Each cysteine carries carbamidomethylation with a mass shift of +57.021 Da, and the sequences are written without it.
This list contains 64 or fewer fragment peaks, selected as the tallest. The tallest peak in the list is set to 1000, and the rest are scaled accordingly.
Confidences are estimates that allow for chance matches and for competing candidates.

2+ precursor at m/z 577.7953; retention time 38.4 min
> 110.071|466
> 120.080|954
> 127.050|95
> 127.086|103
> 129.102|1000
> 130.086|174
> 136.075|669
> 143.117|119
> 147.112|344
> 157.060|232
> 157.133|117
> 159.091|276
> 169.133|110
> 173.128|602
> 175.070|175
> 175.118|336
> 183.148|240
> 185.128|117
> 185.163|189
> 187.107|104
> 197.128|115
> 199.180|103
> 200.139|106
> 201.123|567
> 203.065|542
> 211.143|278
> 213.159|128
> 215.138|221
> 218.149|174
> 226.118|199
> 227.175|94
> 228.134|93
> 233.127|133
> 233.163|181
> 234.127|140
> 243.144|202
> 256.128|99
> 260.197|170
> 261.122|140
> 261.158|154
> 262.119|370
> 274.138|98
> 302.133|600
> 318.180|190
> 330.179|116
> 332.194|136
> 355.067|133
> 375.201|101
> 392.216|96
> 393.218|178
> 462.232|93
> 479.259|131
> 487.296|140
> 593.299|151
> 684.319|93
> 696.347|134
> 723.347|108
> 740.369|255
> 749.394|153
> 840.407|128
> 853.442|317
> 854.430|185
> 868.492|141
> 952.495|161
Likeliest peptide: SDVLFNFNKA, firm, 99%
Modifications: none
Formula: C53H79N13O16
Precursor error: -0.6 ppm
Order not shown by the fragments: S1-D2, K9-A10
Peak assignments: {"immonium F": 120.080, "b3": 302.133, "y2-NH3": 201.123, "b2": 203.065, "y6": 740.369, "a2": 175.070, "y2": 218.149, "y5": 593.299, "y3": 332.194, "y4": 479.259, "y6-NH3": 723.347, "y2-H2O": 200.139, "internal-LFN": 375.201, "a3": 274.138, "y4-NH3": 462.232}

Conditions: Recorded for this sample: organism: human gut metagenome; material: feces (ex vivo cultured gut microbiota). Cleavage enzyme: trypsin. Peptides were fragmented with HCD and the spectra were recorded on Orbitrap Exploris 480.